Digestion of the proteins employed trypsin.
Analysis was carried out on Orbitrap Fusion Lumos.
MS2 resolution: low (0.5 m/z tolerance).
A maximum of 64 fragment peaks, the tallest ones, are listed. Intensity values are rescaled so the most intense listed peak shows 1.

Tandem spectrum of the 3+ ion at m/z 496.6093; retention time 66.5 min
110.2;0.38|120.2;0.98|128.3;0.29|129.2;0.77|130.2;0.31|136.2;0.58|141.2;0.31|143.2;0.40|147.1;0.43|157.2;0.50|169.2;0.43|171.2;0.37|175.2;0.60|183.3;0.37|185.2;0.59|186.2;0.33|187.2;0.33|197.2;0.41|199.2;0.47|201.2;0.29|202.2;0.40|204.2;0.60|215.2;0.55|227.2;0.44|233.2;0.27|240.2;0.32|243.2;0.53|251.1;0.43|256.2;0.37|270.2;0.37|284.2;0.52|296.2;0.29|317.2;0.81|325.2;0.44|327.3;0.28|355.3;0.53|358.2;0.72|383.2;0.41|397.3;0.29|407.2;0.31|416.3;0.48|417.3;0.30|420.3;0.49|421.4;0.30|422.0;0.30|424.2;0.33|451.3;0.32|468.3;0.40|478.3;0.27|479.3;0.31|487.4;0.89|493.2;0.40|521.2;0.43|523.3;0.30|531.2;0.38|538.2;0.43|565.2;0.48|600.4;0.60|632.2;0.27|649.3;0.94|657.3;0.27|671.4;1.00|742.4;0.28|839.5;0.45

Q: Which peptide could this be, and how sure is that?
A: IEDYQPAALAVLGK
Probability correct: 99%
Next best: none found

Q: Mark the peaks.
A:
136.2,immonium Y
147.1,y1
204.2,y2
215.2,a2
243.2,b2
317.2,y3
358.2,b3
416.3,y4
420.3,y9(2+)
487.4,y5
521.2,b4
600.4,y6
632.2,b5-NH3
649.3,b5
671.4,b13(2+) or y7
742.4,y8
839.5,y9